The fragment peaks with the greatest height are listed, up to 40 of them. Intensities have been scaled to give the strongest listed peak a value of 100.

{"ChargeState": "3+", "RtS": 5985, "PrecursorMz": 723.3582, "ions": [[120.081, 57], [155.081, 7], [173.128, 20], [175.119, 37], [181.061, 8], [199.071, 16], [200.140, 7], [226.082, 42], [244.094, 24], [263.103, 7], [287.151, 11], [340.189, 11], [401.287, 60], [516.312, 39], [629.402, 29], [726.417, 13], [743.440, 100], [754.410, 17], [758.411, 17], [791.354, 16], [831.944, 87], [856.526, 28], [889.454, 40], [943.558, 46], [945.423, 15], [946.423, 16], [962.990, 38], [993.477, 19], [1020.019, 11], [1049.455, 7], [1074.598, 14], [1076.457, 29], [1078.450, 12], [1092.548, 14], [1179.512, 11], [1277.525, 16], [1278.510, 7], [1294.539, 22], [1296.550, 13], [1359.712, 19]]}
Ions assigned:
- y1, 175.119
- y3, 401.287
- y4, 516.312
- y5, 629.402
- y6, 743.440
- y7, 856.526
- y8, 943.558
- y9, 1074.598
- y12, 1359.712
- y13++, 758.411
- y14++, 831.944
- y15++, 889.454
- y16++, 962.990
- y17++, 1020.019
- b2, 244.094
- y6-NH3, 726.417
- b2-H2O, 226.082
- b6-H2O, 791.354
- b8-H2O, 945.423
- b9-H2O, 1076.457
- b11-H2O, 1294.539
- PG internal, 155.081
- FD internal, 263.103
- imm(F), 120.081
- b8-H2O M+1, 946.423
Assignment: ENFDFRPGMMSINLDLLR (firm, 99%)
Calculated mass: 2167.0554 Da
Explained intensity: 81%
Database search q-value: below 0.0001
From protein: S-adenosylmethionine synthase 3 (SAM3, P43282)
Protein positions: 339-356
Organism: Solanum lycopersicum
Residues the ladder does not order: P7-M9

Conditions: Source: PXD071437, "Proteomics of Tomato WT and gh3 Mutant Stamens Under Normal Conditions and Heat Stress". Species: Solanum lycopersicum. Sample details: strain: Micro-Tom; material: stamens from 10 mm floral buds. The digestion used trypsin. Data acquired on Q Exactive.